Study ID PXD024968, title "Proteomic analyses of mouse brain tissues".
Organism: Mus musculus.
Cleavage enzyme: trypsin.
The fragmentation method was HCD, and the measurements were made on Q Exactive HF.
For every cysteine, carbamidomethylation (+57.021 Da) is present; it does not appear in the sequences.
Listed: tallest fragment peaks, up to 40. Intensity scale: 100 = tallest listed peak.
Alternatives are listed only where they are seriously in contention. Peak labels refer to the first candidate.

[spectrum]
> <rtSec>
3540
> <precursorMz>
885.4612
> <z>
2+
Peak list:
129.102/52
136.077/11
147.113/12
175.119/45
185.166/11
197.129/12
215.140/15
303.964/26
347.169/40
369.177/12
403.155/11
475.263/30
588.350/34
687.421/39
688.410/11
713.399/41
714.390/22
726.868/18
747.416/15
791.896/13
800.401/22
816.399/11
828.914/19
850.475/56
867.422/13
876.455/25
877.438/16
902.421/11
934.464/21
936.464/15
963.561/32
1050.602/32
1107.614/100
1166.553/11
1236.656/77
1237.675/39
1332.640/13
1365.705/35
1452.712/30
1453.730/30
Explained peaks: y1 at 175.119; y3 at 347.169; y4 at 475.263; y5 at 588.350; y6 at 687.421; y7 at 850.475; y8 at 963.561; y9 at 1050.602; y10 at 1107.614; y11 at 1236.656; y12 at 1365.705; y13 at 1452.712; y13²⁺ at 726.868; y14²⁺ at 800.401; y15²⁺ at 828.914; y14-NH3²⁺ at 791.896; b9-H2O at 902.421; prec-H2O²⁺ at 876.455; immonium Y at 136.077
Candidate sequences:
1) LGFSEEGSLYVLKGDR, 0.99
Theoretical neutral mass: 1768.8996 Da; Source protein: Calsequestrin-2 (Casq2, O09161); Location: 106-121; Protein's organism: Mus musculus